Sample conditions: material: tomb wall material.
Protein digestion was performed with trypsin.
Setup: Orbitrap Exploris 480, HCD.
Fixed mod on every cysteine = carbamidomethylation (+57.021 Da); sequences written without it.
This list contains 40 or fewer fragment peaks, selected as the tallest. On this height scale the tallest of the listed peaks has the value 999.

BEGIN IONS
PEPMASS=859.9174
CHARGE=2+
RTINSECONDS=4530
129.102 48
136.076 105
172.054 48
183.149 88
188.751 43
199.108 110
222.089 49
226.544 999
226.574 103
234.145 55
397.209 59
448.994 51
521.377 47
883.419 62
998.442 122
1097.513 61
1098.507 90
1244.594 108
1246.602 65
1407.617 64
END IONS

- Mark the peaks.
  y2 at 234.145; y3 at 397.209; y8 at 883.419; y9 at 998.442; y10 at 1097.513; y11 at 1244.594; y1-H2O at 129.102; a2 at 183.149; imm. Y at 136.076

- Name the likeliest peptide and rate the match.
  LPTYFVDGNLSDYSK
ID confidence: confident

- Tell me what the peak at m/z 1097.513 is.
  m/z 1097.513 is identified as y10, representing the last 10 residues (VDGNLSDYSK), charge 1+.

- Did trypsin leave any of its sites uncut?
  No site was missed.

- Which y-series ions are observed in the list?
  y2, y3, y8, y9, y10 and y11.